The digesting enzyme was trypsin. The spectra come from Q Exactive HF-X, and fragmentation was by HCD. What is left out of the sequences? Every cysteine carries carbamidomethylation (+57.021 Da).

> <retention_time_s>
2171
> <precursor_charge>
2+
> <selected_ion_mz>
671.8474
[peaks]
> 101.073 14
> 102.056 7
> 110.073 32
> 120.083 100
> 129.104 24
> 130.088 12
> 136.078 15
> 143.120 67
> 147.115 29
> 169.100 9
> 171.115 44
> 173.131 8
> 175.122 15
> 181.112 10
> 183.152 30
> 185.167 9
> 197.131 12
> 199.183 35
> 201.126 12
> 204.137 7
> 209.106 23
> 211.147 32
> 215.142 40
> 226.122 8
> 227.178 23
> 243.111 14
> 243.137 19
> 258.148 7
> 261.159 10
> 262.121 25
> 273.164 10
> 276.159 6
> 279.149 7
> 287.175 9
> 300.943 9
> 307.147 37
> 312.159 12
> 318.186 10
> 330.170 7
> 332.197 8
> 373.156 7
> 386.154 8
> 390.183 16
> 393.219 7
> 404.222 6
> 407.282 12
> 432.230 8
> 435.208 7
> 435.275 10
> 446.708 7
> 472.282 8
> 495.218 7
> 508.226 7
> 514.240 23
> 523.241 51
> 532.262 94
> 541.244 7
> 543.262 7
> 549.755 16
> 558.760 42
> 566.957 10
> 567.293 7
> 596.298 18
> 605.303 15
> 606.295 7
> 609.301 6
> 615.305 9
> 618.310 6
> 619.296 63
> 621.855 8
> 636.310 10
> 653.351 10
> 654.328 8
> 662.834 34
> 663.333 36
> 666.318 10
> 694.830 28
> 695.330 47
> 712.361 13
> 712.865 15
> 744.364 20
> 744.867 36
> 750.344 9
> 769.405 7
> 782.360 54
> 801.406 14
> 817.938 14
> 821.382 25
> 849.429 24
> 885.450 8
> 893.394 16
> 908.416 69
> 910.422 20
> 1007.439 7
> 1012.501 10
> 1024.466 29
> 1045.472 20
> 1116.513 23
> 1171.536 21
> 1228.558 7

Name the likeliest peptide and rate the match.
#1 LIAHSANSMGWR	0.99

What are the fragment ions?
110.073 -> imm(H) | 175.122 -> y(1) | 199.183 -> a(2) | 227.178 -> b(2) | 407.282 -> a(4) | 435.275 -> b(4) | 514.240 -> y(9)-H2O 2+ | 523.241 -> y(9) 2+ | 549.755 -> y(10)-H2O 2+ | 558.760 -> y(10) 2+ | 606.295 -> y(11)-H2O 2+ | 615.305 -> y(11) 2+ | 662.834 -> p-H2O 2+ | 663.333 -> p-NH3 2+ | 750.344 -> y(6) | 821.382 -> y(7) | 908.416 -> y(8) | 1045.472 -> y(9) | 1116.513 -> y(10)

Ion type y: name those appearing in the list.
y1, y6, y7, y8, y9, y10 and y11.

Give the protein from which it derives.
Acyl-CoA synthetase (MX635_12765, A0AAW8RGE4, Carnobacterium divergens), residues 178 to 189; the same sequence is also encoded elsewhere (other genes: 2).